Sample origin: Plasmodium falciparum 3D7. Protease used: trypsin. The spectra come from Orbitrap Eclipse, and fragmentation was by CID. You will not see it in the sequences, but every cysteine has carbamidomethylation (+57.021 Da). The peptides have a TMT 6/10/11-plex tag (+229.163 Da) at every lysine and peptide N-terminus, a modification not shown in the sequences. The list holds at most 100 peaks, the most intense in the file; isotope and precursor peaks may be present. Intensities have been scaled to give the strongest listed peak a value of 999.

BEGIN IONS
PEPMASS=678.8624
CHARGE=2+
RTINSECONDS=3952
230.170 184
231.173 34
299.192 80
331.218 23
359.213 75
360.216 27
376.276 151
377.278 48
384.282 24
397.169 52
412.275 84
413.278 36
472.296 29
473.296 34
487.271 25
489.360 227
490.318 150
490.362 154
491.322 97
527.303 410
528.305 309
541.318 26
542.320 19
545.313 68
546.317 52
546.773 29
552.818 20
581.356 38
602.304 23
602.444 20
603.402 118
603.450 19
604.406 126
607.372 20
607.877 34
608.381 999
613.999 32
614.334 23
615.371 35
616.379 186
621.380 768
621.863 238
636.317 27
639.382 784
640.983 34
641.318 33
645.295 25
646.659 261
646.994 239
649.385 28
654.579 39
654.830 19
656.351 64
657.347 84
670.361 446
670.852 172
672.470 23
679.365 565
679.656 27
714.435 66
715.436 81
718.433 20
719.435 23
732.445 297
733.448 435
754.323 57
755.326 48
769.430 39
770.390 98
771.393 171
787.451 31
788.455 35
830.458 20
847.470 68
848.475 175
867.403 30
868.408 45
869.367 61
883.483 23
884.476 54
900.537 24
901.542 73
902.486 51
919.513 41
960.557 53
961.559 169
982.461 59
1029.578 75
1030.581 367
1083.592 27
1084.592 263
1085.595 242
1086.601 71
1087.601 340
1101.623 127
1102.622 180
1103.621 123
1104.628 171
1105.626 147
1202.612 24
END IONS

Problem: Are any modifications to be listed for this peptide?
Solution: Yes. Present: phosphorylation on S1.

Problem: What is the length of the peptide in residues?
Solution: Peptide length = 7 residues.

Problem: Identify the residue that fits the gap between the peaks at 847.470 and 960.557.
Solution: A difference of 113.087 is observed; it matches leucine or isoleucine (L/I), residue mass 113.084.

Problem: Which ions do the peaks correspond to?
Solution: 376.276 = y(1) | 490.318 = y(2) | 603.402 = y(3) | 732.445 = y(4) | 847.470 = y(5) | 960.557 = y(6) | 397.169 = b(1) | 754.323 = b(4) | 867.403 = b(5) | 473.296 = y(2)-NH3 | 714.435 = y(4)-H2O | 412.275 = b(2)-H3PO4 | 527.303 = b(3)-H3PO4 | 656.351 = b(4)-H3PO4 | 769.430 = b(5)-H3PO4 | 230.170 = intact tag | 231.173 = intact tag isotope | 377.278 = y(1) isotope | 413.278 = b(2)-H3PO4 isotope | 491.322 = y(2) isotope | 755.326 = b(4) isotope

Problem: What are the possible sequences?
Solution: S[Phospho]IDEINK (prob. 99%)

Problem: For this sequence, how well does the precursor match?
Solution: The expected m/z is 678.8624, making the error -0.1 ppm.

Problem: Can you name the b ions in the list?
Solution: b1, b4 and b5.